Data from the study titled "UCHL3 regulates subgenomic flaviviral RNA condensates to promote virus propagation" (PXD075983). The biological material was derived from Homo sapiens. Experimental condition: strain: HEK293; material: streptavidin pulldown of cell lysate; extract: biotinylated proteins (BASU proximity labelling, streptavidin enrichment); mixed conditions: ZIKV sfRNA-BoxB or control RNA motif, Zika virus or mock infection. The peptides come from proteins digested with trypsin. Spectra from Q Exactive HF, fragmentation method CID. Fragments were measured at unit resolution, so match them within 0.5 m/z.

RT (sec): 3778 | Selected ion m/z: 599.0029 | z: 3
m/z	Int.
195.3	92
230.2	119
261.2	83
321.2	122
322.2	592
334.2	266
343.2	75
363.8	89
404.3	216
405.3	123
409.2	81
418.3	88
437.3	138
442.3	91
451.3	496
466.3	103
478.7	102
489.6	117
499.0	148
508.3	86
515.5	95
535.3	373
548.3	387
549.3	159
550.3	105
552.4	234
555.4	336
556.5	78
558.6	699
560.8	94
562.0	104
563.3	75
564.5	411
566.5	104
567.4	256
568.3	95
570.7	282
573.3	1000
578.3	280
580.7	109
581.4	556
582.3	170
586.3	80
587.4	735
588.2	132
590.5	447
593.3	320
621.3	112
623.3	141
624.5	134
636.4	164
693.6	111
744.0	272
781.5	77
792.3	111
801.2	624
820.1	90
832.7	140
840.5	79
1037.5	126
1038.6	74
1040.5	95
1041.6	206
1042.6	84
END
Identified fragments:
b2	195.3
y3²⁺	343.2
y1	451.3
y5²⁺	466.3
y2	548.3
y2 13C	549.3
y7²⁺	558.6
precursor-H2O³⁺	593.3
b6	623.3
y9²⁺	636.4
y10²⁺	693.6
y11²⁺	744.0
y12²⁺	801.2
y4	832.7
Best match: GHNTNVGAIVFHPK[TMTpro] - very strong
Modified residues: a TMTpro tag on K14; Calculated mass: 1793.9861 Da; Precursor mass error: +0.4 ppm; Share of listed intensity explained: 28%; Backbone bonds with an ion: 11 of 13; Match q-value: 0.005; Residues whose order the peaks leave open: G1-H2, A8-I9